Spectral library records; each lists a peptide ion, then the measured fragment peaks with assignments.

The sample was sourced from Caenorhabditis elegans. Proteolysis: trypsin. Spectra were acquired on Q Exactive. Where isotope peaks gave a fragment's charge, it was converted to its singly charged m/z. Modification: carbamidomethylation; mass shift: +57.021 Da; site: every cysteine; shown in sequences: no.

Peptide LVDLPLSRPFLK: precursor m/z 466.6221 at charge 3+
143.118 16
147.112 4 y1
175.119 3
183.148 5
185.164 32 a2
201.123 20 internal-LS
213.159 2 b2
229.119 2 internal-DL
233.163 3
239.114 2
240.097 11
265.199 1
279.676 9
325.185 5
328.188 4 b3
337.190 13
349.712 4
395.171 6
401.286 2
470.294 2 y8-H2O++
480.045 3
535.836 2 y9++
593.850 3
636.707 2
698.412 7
747.447 5 y6
762.415 9
783.480 2
811.465 2
860.534 6 y7
933.519 14
957.585 100 y8
993.720 2
1076.083 2
Match confidence: 0.99

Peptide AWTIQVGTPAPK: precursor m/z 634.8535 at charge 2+
152.056 16
158.789 9
159.091 18 Imm-W
174.160 12
175.117 6
187.087 54
187.145 8 internal-TI-CO
207.112 9
215.139 8 internal-TI
219.149 7
224.103 6
230.129 28 a2
242.112 15
242.149 8 internal-IQ
244.165 94 y2
258.123 100 b2
325.189 6 internal-TIQ-H2O
341.160 44 b3-H2O
343.197 7 internal-TIQ
359.170 34 b3
390.220 7 y8-H2O++
412.255 62 y4
454.248 14 b4-H2O
552.310 10 y6-H2O
560.276 9
570.323 55 y6
669.392 54 y7
779.440 9 y8-H2O
780.424 47 y8-NH3
797.453 63 y8
910.542 30 y9
993.532 12
1011.585 96 y10
1271.267 6
Match confidence: 0.99